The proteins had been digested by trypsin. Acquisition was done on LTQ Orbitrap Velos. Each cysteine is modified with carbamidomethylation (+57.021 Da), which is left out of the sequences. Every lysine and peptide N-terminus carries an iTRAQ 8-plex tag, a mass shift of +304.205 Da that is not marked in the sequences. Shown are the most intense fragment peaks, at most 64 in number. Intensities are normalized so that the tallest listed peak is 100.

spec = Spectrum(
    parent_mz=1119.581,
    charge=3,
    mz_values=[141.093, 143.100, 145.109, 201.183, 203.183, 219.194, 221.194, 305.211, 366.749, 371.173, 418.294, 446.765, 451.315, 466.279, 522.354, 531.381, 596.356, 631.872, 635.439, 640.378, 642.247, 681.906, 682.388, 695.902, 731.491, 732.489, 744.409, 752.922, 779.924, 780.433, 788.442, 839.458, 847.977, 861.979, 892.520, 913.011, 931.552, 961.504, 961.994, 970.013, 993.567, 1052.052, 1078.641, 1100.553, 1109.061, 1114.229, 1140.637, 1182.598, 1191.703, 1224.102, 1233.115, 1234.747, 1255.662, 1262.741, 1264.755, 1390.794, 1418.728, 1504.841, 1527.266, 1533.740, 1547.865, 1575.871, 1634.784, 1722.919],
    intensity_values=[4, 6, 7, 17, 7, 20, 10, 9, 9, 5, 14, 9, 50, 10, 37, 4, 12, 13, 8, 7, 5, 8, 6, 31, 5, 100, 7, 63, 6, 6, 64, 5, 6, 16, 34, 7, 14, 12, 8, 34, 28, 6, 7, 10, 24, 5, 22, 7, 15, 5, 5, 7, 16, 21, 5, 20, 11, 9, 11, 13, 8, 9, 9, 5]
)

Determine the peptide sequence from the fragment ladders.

With m/z 1119.581 and charge 3+, the precursor has a neutral mass of 3355.721 Da.

y series, C-terminal end first, starting from the mass of water plus a proton (19.018):
y1 451.315: +432.297 = K(+304.21)
y2 522.354: +71.039 = A
y3 635.439: +113.085 = L/I
y4 732.489: +97.050 = P
y5 892.520: +160.031 = C(+57.02)
y6 993.567: +101.047 = T
y7 1140.637: +147.070 = F
y8 1255.662: +115.025 = D
y9 1418.728: +163.066 = Y
y10 1533.740: +115.012 = D
y11 1634.784: +101.044 = T
From the last y ion to the intact peptide (MH+): 1721.94 = a gap, left open

b series, read from the N-terminus, starting from a proton (1.007):
b1 418.294: +417.287 = L/I with the terminal +304.21
b2 531.381: +113.087 = L/I
b 931.552: +400.171 = a gap, left open
b 1191.703: +260.151 = a gap that may be F + L/I (this step gives no order)
b 1262.741: +71.038 = A
b 1390.794: +128.053 = Q
b 1504.841: +114.047 = N
b 1575.871: +71.030 = A

Between the cleavages of b 1575.871 and y 1634.784, by the precursor mass: 147.08 = F

The steps fix LL[400.171 Da][260.151 Da]AQNAFTDYDFTCPLAK, where a mass stands for residues that they leave open. I and L are not distinguished.

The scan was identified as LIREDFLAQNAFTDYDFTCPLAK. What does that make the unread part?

The gap of 400.171 is RED, calculated 400.171.
The gap of 260.151 is FL, calculated 260.152.
Total: 3355.737 Da calculated, 3355.721 Da from the precursor.

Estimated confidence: very high, 99%
Peak identities: 451.315 [y1], 522.354 [y2], 635.439 [y3], 732.489 [y4], 366.749 [y4(2+)], 892.520 [y5], 446.765 [y5(2+)], 993.567 [y6], 1140.637 [y7], 1255.662 [y8], 1418.728 [y9], 1533.740 [y10], 1634.784 [y11], 418.294 [b1], 531.381 [b2], 931.552 [b5], 466.279 [b5(2+)], 1191.703 [b7], 596.356 [b7(2+)], 1262.741 [b8], 631.872 [b8(2+)], 1390.794 [b9], 695.902 [b9(2+)], 1504.841 [b10], 752.922 [b10(2+)], 1575.871 [b11], 788.442 [b11(2+)], 861.979 [b12(2+)], 970.013 [b14(2+)], 1109.061 [b16(2+)], 1182.598 [b17(2+)], 1233.115 [b18(2+)], 744.409 [b10-NH3(2+)], 779.924 [b11-NH3(2+)], 961.504 [b14-NH3(2+)], 1100.553 [b16-NH3(2+)], 1224.102 [b18-H2O(2+)], 1234.747 [a8], 371.173 [CPL internal], 305.211 [whole tag]